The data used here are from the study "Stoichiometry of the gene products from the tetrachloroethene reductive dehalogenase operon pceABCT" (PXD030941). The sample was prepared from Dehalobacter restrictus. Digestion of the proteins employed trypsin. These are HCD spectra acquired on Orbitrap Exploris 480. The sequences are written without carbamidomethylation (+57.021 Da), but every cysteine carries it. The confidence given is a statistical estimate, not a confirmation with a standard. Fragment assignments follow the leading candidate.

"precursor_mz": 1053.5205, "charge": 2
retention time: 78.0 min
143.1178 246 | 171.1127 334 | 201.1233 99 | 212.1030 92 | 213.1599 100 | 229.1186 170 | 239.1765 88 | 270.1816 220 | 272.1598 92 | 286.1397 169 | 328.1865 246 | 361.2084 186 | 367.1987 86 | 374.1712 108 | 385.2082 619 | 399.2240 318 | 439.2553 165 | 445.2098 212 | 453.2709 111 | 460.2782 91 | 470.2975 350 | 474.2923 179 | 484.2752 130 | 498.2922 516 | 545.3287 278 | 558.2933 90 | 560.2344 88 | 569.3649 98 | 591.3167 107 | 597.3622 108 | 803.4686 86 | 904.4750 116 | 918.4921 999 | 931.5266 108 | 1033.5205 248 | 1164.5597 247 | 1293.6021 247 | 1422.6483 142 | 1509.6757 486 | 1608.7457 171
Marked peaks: a2 at 143.1178, b2 at 171.1127, internal DL-CO at 201.1233, internal LV at 213.1599, internal DL at 229.1186, b3 at 270.1816, y2-H2O at 272.1598, internal LVD at 328.1865, y3 at 361.2084, b4-H2O at 367.1987, internal PFE at 374.1712, b4 at 385.2082, internal ALAE[Methyl] at 399.2240, internal PFEA at 445.2098, a5 at 470.2975, y4 at 474.2923, b5 at 498.2922, y5 at 545.3287, internal PFEAL at 558.2933, a6 at 569.3649, b6 at 597.3622, y8 at 918.4921, y9 at 1033.5205, y10 at 1164.5597, y11 at 1293.6021, y12 at 1422.6483, y13 at 1509.6757, y14 at 1608.7457
Leading candidate: GLVDLVSEEMDPFEALAE[Methyl]K - 80%; else GLVDLVSEEMDPFEALAEK[Methyl] - 10%
Too few site-determining ions to place the modification firmly.
Protein: 2-hydroxyacyl-CoA dehydratase (GQ588_12615, A0A857DJ96)
Observed mass: 2105.026 Da